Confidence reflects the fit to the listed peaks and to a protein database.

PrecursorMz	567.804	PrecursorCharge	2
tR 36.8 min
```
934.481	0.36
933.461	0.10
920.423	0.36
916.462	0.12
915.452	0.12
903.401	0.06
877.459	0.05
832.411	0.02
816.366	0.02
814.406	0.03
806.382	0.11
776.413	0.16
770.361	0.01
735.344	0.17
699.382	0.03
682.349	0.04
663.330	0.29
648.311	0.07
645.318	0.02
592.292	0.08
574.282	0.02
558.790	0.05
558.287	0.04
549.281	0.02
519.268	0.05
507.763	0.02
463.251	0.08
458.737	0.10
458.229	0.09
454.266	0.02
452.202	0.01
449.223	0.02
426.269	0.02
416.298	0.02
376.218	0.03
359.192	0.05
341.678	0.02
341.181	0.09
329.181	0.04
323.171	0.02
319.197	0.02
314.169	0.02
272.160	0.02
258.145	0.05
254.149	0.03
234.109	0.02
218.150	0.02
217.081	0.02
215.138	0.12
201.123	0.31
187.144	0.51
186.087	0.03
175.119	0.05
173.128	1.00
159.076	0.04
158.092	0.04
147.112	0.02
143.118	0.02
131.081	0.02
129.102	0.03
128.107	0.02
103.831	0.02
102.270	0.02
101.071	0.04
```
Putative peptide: SLGTIAESGTAK [0.99]
Formula: C47H83N13O19
Calculated monoisotopic mass: 1133.5928 Da
Matched intensity: 54%
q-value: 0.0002
Annotated peaks:
- 147.112: y1
- 218.150: y2
- 319.197: y3
- 376.218: y4
- 463.251: y5
- 592.292: y6
- 663.330: y7
- 776.413: y8
- 877.459: y9
- 934.481: y10
- 201.123: b2
- 258.145: b3
- 359.192: b4
- 129.102: y1-H2O
- 574.282: y6-H2O
- 645.318: y7-H2O
- 458.737: y10-H2O^2
- 341.181: b4-H2O
- 454.266: b5-H2O
- 173.128: a2
- 131.081: int. GT-CO
- 159.076: int. GT
- 217.081: int. ES
- 254.149: int. LGT-H2O
- 272.160: int. LGT
- 314.169: int. IAE
Probable co-eluting peptide: TLNASEC(cam)IAR, 2+, precursor 567.78. Ions: y1 175.119, b2 215.138, b3 329.181, y4 519.268, y5 648.311, y6 735.344, y7 806.382, y8 920.423

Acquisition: Biological source: Marchantia polymorpha. Sample conditions: run type: fraction series; material: thallus with rhizoids; pooled conditions: Tak-1, Tak-2, Mpfer-1, Mpmri-1; extract: strong cation exchange fractionation; fraction: SCX fraction 6. Digestion was done with trypsin. Fragmentation by HCD; spectra measured on Q Exactive Plus.